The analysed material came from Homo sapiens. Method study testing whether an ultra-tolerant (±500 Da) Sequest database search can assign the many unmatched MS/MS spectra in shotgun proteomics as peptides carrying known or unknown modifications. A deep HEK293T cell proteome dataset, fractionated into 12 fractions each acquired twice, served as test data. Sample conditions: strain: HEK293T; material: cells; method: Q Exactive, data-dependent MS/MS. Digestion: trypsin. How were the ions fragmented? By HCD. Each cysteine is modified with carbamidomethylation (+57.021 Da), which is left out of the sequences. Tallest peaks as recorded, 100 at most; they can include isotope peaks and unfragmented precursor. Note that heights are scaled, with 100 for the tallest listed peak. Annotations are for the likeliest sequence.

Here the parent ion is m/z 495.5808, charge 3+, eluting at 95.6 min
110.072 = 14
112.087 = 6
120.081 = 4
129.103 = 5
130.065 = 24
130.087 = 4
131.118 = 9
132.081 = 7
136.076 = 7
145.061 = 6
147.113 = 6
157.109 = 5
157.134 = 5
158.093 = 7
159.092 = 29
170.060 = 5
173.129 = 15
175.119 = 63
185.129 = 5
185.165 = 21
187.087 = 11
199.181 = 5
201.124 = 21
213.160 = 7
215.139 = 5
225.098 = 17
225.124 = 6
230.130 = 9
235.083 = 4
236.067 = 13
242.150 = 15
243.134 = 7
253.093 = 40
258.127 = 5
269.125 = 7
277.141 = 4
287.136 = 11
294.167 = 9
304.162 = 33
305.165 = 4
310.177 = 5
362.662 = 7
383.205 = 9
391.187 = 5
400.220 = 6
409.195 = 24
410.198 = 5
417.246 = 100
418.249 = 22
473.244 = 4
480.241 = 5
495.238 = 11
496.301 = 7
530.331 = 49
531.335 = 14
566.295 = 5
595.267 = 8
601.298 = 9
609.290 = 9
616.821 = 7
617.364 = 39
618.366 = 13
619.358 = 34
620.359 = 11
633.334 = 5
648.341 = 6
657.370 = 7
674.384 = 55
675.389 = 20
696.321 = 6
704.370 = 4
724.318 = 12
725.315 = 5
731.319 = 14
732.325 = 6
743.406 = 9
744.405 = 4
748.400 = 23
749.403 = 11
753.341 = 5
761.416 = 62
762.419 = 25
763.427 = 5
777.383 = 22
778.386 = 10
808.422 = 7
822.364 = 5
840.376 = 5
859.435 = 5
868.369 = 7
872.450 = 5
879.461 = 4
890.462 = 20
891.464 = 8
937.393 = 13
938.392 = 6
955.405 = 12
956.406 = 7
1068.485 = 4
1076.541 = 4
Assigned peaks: y_1 +R 175.119 | y_2 +E 304.162 | y_3 +L 417.246 | y_4 +L 530.331 | y_5 +S 617.364 | y_6 +G 674.384 | y_7 +S 761.416 | y_8 +E 890.462 | y_9 +W 1076.541 | y_10++ +R 616.821 | b_2 +DH 253.093 | b_3 +R 409.195 | b_5 +WE 724.318 | b_5++ 362.662 | b_7 +SG 868.369 | b_8 +S 955.405 | b_9 +L 1068.485 | y_1-H2O 157.109 | y_1-NH3 158.093 | y_2-NH3 287.136 | y_3-NH3 400.220 | y_7-H2O 743.406 | y_8-H2O 872.450 | b_2-H2O 235.083 | b_3-H2O 391.187 | b_8-H2O 937.393 | a_2 225.098 | a_5 696.321 | a_7 840.376 | internal-SG 145.061 | internal-SL-CO 173.129 | internal-SL 201.124 | internal-LE-CO 215.139 | internal-LE-H2O 225.124 | internal-LE 243.134 | internal-HR 294.167 | internal-HRWE 609.290 | imm H 110.072 | imm R-NH3 112.087 | imm W 159.092 | y_2 13C 305.165 | b_3 13C 410.198 | y_3 13C 418.249 | y_4 13C 531.335 | y_5 13C 618.366 | y_6 13C 675.389 | b_5 13C 725.315 | y_7-H2O 13C 744.405 | y_7 13C 762.419 | y_7 13C2 763.427 | y_8 13C 891.464 | b_8-H2O 13C 938.392 | b_8 13C 956.406
Match: DHRWESGSLLER - 99%
Mods: none | Monoisotopic mass: 1483.7168 Da | Error: +2.5 ppm | Intensity explained: 68% | Protein: Transcription elongation regulator 1 (TCERG1, O14776) | Organism: Homo sapiens | Residues the ladder does not order: D1-H2